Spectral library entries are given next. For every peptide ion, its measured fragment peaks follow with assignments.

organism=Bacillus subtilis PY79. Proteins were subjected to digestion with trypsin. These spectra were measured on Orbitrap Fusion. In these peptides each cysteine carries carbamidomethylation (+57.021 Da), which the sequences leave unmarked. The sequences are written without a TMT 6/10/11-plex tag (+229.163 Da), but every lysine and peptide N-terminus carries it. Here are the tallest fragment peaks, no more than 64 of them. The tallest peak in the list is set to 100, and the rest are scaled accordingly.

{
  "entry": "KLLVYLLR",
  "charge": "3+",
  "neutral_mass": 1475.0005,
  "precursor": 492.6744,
  "mzs": [110.072,115.087,120.081,123.081,136.076,150.115,175.120,176.160,188.160,197.129,213.088,220.187,230.171,247.179,248.182,259.267,264.176,270.163,284.159,315.178,321.132,329.240,343.255,376.277,386.261,405.360,429.304,432.267,442.324,442.840,456.339,542.383,545.352,559.435,564.353,567.311,570.384,587.430,628.389,641.420,646.400,663.422,672.519,696.355,700.515,717.438,756.484,776.506,785.604,788.474,813.601,826.550,889.590,912.669,944.632,983.673,1047.737,1075.732,1159.758,1161.753,1188.817,1220.744,1317.883,1476.013],
  "intensities": [9,2,4,3,5,2,11,2,2,2,2,2,23,2,61,100,3,5,3,2,2,2,3,6,2,3,2,3,4,2,3,2,3,8,3,2,7,6,5,6,5,4,6,6,6,6,2,4,5,2,17,2,5,24,2,5,6,22,10,11,7,3,36,46],
  "ion": ["","","","","Y immonium","","y1","","","","","","whole tag","","","","","","","","","","","","","","","","","","","","","a1","y4","","","b1","","","y5-NH3","y5","a2","","b2","","","y6","a3","","b3","","y7","b4","","","a5","b5","","","b6","","","precursor"]
}
Est. probability: 0.99

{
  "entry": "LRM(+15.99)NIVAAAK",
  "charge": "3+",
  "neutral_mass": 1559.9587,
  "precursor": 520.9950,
  "mzs": [110.072,136.076,176.160,188.160,218.151,220.187,230.171,247.179,248.182,259.268,315.261,343.256,376.277,437.288,447.314,471.362,475.347,482.331,499.358,518.353,565.368,579.364,589.390,642.427,668.444,679.412,688.459,696.438,702.951,743.411,747.475,757.543,760.439,764.502,781.528,792.497,809.523,845.526,880.599,908.593,915.585,951.634,979.628,1022.671,1050.668,1093.707,1121.702,1139.716,1180.721,1182.715,1245.770,1247.763,1267.809,1312.755,1321.818,1327.822,1338.844,1383.876,1397.888,1403.891,1425.937,1453.967,1465.835,1496.974],
  "intensities": [5,2,3,2,2,9,23,2,29,100,4,3,18,3,17,8,3,3,3,15,2,3,27,5,3,13,9,12,2,3,2,4,3,3,33,7,11,7,13,14,2,3,19,6,11,4,6,4,5,7,4,4,6,2,5,2,31,4,3,18,13,4,3,76],
  "ion": ["","","","","","","whole tag","","","","a1","b1","y1","","y2","a2","","b2-NH3","b2","y3","","","y4","","","","y5","b4-CH4SO","","b4-NH3","","","b4","","","","b5-CH4SO","","","b6-CH4SO","y7","","b7-CH4SO","","b8-CH4SO","","b9-CH4SO","","","","","","","","","","","","","","","","",""]
}
Est. probability: 0.99

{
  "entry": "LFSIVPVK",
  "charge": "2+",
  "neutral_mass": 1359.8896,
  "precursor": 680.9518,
  "mzs": [110.072,120.081,136.076,176.160,178.231,183.150,188.160,197.129,211.145,218.151,230.171,247.179,248.182,259.274,315.261,330.183,343.256,345.198,348.193,358.214,376.277,414.273,433.299,437.289,462.330,475.346,485.330,490.325,505.320,513.341,534.347,547.346,549.290,549.363,554.390,559.347,571.394,572.400,577.358,605.385,644.436,660.434,662.375,662.447,671.469,672.432,689.457,690.442,761.515,768.449,775.458,784.553,789.511,829.533,846.495,871.585,905.509,985.632,1018.654,1131.740,1144.716,1202.770,1360.902],
  "intensities": [4,2,1,5,2,1,4,1,2,1,45,1,24,100,16,3,23,1,1,1,26,3,1,2,3,5,1,15,1,1,1,1,1,4,1,6,1,74,36,3,3,1,2,13,15,10,1,35,5,3,2,3,34,5,2,7,1,2,9,2,1,14,52],
  "ion": ["","F immonium","","","","","","VP internal","","","whole tag","","","","a1","FSI-H2O internal","b1","","FSI internal","","y1","","","","a2","y2","","b2","","","","","","a3","y3-H2O","b3-H2O","","y3","b3","","","","","a4","y4","","","b4","a5","","","y5","b5","","","y6","","b7","y7","","","","precursor"]
}
Est. probability: 0.99